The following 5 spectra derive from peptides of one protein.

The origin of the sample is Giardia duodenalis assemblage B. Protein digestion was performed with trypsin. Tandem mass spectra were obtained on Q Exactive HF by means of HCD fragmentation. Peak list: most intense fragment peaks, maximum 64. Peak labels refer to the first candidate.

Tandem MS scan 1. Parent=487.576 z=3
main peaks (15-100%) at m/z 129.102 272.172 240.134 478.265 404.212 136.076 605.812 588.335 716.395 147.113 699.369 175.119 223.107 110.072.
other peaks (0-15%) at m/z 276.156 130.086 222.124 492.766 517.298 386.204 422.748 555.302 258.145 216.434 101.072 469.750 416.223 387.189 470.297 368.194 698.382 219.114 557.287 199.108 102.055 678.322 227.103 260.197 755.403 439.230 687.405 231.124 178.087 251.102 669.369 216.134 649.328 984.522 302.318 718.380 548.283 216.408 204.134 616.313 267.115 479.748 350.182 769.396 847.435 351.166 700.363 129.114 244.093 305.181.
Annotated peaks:
ion	m/z
Y immonium	136.076
y(10)^2	605.812
y(1)	175.119
a(2)	223.107
H immonium	110.072
y(8)^2	492.766
y(9)^2	557.287
E immonium	102.055
b(2)	251.102
y(11)^2	649.328
y(8)	984.522
y(9)-H2O^2	548.283
y(6)	769.396
R immonium	129.114
Rank 1: YSPESKEEHKAR
Match probability: 99%
Alternatives: n/a
Probably co-isolated: EKQALQEK, 2+, precursor 487.27. Ions: y(1) 147.113, b(2) 258.145, y(2) 276.156, b(3) 386.204, y(3) 404.212, y(4) 517.298, y(5) 588.335, b(6) 698.382, y(6) 716.395

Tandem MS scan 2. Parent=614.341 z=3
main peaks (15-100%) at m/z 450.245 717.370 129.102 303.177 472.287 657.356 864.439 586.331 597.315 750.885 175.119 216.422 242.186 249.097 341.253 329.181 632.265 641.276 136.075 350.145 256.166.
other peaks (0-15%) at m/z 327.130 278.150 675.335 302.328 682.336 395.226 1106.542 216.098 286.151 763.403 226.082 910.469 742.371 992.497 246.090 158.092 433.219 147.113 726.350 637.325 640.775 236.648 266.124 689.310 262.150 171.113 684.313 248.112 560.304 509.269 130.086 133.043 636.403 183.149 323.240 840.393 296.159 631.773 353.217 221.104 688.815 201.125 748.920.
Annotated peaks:
ion	m/z
y(6)	717.370
y(4)	472.287
y(7)	864.439
y(5)	586.331
y(13)^2	750.885
y(1)	175.119
b(2)	242.186
b(3)	341.253
internal PPT-H2O	278.150
internal VPPT	395.226
y(9)	1106.542
y(13)-NH3^2	742.371
y(8)	992.497
y(1)-NH3	158.092
internal PPTVNQ	637.325
y(4)^2	236.648
y(2)	262.150
internal PPTVN	509.269
b(6)	636.403
b(3)-H2O	323.240
internal PPT	296.159
Rank 1: LKVPPTVNQFMNPISR
Match probability: 99%
Alternatives: n/a

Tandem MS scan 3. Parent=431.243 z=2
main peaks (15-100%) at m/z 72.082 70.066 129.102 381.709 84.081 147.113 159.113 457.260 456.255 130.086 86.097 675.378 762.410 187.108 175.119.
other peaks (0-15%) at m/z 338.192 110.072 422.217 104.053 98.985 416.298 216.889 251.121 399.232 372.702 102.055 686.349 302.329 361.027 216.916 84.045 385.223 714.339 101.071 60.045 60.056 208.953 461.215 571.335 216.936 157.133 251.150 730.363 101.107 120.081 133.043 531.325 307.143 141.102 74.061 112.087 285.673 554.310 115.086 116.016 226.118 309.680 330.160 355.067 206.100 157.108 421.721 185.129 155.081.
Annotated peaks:
ion	m/z
V immonium	72.082
y(7)^2	381.709
K-NH3 immonium	84.081
a(2)	159.113
L/I immonium	86.097
y(6)	675.378
y(7)	762.410
b(2)	187.108
y(1)	175.119
y(6)^2	338.192
y(3)	416.298
y(7)-H2O^2	372.702
S immonium	60.045
K immonium	101.107
y(4)	531.325
R-NH3 immonium	112.087
b(3)-H2O	226.118
y(5)^2	309.680
y(1)-H2O	157.108
Rank 1: VSGSDIKR
Match probability: 99%
Alternatives: n/a

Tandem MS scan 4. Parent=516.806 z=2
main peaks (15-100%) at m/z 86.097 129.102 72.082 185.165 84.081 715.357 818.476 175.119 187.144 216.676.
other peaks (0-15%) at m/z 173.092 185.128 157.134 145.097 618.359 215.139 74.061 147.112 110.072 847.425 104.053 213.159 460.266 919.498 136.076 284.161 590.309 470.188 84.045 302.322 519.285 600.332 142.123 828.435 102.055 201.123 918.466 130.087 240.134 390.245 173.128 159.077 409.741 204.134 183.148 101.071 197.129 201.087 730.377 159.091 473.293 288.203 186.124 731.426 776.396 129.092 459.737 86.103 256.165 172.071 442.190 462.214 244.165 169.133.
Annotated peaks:
ion	m/z
L/I immonium	86.097
V immonium	72.082
K-NH3 immonium	84.081
y(7)	818.476
y(1)	175.119
a(2)	187.144
y(5)	618.359
b(2)	215.139
T immonium	74.061
y(8)^2	460.266
b(3)-H2O	284.161
E-H2O immonium	84.045
y(4)	519.285
E immonium	102.055
y(3)	390.245
y(7)^2	409.741
b(2)-H2O	197.129
Rank 1: ITSLVESKR
Match probability: 99%
Alternatives: n/a

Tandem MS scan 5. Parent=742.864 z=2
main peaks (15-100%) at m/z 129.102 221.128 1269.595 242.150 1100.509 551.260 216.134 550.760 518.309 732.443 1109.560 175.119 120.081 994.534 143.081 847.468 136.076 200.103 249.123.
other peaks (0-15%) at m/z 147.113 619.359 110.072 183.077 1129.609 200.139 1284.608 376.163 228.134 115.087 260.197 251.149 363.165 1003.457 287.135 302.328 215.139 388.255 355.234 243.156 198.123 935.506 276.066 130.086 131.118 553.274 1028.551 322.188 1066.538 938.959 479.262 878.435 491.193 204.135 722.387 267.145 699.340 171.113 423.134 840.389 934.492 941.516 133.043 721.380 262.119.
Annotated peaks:
ion	m/z
y(10)	1269.595
b(2)	216.134
y(4)	518.309
y(6)	732.443
y(9)	1109.560
y(1)	175.119
F immonium	120.081
y(8)	994.534
y(7)	847.468
y(5)	619.359
b(3)	376.163
b(2)-H2O	198.123
b(4)	491.193
y(11)^2	699.340
internal C[Carbamidomethyl]DF	423.134
C(cam) immonium	133.043
Rank 1: SKC[Carbamidomethyl]DFDLTPFVR
Match probability: 99%
Alternatives: n/a

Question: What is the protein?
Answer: 60S ribosomal protein L7a (QR46_2865, A0A132NTZ9).

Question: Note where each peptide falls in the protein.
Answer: VSGSDIKR (4-11), SKCDFDLTPFVR (22-33), LKVPPTVNQFMNPISR (51-66), YSPESKEEHKAR (79-90), ITSLVESKR (120-128).

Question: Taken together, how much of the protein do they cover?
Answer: Covered residues: 57/152 (38%).